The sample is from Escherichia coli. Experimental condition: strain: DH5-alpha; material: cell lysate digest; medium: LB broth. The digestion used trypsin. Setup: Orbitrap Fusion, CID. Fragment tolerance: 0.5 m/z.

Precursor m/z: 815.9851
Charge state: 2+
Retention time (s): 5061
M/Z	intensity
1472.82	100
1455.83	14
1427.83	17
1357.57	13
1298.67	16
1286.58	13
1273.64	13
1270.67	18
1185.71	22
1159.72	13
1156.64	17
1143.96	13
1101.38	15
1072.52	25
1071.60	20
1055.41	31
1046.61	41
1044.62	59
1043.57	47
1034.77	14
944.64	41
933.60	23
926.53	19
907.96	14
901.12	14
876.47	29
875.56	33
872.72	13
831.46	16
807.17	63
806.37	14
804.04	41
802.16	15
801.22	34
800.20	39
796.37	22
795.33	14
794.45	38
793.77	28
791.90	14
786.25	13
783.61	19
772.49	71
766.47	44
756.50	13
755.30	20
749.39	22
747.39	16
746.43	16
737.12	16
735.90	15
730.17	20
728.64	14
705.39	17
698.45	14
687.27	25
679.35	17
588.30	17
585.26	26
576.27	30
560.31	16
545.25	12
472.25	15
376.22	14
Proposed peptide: [+229.1629]-MNIVITGGTGLIGR
P(correct): 99%
Close rivals: none found
Modified residues: a TMT 6/10/11-plex tag on the N-terminus | Elemental formula: C68[13C]4H128N19[15N]O20S | Theoretical neutral mass: 1629.9439 Da | Mass error: +7.2 ppm | Explained intensity: 27% | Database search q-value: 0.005 | Organism: Escherichia coli
Fragment ions:
- 730.17: y(8)
- 831.46: y(9)
- 944.64: y(10)
- 1043.57: y(11)
- 1156.64: y(12)
- 1270.67: y(13)
- 588.30: b(3)
- 687.27: b(4)
- 800.20: b(5)
- 1286.58: b(11)
- 926.53: y(10)-18
- 560.31: a(3)
- 772.49: a(5)
- 807.17: precursor-18^2+